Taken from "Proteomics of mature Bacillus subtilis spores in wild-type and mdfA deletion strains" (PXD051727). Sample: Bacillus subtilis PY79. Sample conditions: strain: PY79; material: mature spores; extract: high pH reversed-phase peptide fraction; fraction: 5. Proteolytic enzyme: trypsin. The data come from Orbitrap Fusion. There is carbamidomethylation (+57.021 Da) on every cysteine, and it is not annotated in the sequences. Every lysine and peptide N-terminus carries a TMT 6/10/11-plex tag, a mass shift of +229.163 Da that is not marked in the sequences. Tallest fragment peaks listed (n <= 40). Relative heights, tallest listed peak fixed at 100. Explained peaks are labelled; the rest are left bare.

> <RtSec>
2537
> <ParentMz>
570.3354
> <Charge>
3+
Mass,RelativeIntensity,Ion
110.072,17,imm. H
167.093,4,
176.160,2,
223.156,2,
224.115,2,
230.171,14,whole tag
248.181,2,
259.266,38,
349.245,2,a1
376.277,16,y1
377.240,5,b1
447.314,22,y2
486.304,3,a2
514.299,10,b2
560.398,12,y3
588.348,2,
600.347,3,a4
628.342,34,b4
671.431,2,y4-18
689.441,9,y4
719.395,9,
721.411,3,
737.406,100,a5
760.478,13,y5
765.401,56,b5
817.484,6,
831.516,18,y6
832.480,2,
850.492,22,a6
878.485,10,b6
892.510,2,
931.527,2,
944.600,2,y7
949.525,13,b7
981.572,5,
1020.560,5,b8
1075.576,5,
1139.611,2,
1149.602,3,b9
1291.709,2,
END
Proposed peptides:
- FHGGHIAAEIAK	0.99
Modified residues: only the fixed ones; Explained intensity: 82%; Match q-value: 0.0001; From protein: Bacilliredoxin reductase Bdr (bdr, P50736); Protein's organism: Bacillus subtilis